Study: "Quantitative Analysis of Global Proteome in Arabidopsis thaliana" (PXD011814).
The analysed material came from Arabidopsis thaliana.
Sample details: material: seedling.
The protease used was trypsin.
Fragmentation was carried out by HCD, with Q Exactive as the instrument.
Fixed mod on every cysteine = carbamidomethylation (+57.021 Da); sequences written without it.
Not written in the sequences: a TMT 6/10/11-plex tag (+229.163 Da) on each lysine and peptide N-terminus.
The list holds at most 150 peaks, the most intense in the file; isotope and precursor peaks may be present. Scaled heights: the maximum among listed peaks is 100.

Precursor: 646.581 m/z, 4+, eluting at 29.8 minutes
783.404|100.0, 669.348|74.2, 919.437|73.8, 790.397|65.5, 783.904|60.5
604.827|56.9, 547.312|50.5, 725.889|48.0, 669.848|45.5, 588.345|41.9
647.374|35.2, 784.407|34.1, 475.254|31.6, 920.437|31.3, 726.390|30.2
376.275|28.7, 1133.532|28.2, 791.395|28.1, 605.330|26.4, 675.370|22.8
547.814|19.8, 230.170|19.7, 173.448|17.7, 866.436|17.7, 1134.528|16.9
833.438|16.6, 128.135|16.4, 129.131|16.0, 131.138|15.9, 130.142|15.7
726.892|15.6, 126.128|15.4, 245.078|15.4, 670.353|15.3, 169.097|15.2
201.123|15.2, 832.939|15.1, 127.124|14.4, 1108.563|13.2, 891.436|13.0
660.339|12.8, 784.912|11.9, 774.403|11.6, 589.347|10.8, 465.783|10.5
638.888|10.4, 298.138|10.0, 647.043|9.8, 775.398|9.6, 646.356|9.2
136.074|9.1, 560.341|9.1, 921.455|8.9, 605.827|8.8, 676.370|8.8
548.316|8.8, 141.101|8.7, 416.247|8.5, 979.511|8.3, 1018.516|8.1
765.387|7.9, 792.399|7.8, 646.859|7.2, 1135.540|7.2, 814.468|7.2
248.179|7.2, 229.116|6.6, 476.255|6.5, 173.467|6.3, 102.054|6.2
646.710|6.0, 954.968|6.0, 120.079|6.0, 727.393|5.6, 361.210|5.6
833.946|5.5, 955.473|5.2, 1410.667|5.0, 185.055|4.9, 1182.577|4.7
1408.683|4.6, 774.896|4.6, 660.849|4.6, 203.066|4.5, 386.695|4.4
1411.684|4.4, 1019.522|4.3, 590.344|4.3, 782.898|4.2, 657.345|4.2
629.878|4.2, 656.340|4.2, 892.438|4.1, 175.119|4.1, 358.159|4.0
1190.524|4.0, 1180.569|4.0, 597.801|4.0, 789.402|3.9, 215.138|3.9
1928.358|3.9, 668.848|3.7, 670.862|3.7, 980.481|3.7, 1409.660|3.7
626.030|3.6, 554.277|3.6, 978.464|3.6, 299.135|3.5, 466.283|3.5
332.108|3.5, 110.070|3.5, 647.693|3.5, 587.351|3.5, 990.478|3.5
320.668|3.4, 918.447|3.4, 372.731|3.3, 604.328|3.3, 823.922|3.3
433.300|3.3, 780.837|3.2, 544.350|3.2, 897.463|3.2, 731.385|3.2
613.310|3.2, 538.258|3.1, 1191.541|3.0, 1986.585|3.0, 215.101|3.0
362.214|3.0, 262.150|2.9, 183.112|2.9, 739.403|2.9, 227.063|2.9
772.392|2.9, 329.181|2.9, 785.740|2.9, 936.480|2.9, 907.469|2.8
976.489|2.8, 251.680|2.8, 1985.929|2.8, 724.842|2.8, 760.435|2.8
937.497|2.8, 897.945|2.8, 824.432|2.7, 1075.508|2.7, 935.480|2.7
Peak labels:
102.054  imm(E)
126.128  reporter ion
127.124  reporter ion
128.135  reporter ion
129.131  reporter ion
130.142  reporter ion
131.138  reporter ion
136.074  imm(Y)
183.112  internal-LS-18
185.055  internal-SD-18
201.123  internal-LS
203.066  internal-SD
215.101  internal-VD
229.116  internal-EV
230.170  intact tag
245.078  internal-DE
332.108  internal-SDE
358.159  internal-DLE
361.210  b1
362.214  b1 13C
372.731  y4^2
376.275  y1
416.247  y5^2
465.783  y6^2
466.283  y6^2 13C
475.254  b2
476.255  b2 13C
547.312  y7^2
547.814  y7^2 13C
548.316  y7^2 13C2
560.341  a3
604.827  y8^2
605.330  y8^2 13C
605.827  y8^2 13C2
647.374  a4
660.339  y9-18^2
669.348  y9^2
669.848  y9^2 13C
670.353  y9^2 13C2
675.370  b4
676.370  b4 13C
725.889  y10^2
726.390  y10^2 13C
726.892  y10^2 13C2
727.393  y10^2 13C3
772.392  b5-18
774.403  y11-18^2
783.404  y11^2
783.904  y11^2 13C
784.407  y11^2 13C2
784.912  y11^2 13C3
790.397  b5
791.395  b5 13C
792.399  b5 13C2
814.468  y5-17
832.939  y12^2
833.438  y12^2 13C
833.946  y12^2 13C2
897.463  y13^2
919.437  b6
920.437  b6 13C
954.968  y14^2
955.473  y14^2 13C
1018.516  b7
1019.522  b7 13C
1133.532  b8
1134.528  b8 13C
1135.540  b8 13C2
Peptide: MNLSDEVDLEDYVSRPDK
Confidence in the match: firm
Formula: C105[13C]8H181N25[15N]2O39S | Share of listed intensity explained: 74% | Measured neutral mass: 2582.295 Da | Residues whose order the peaks leave open: L3-S4, R15-D17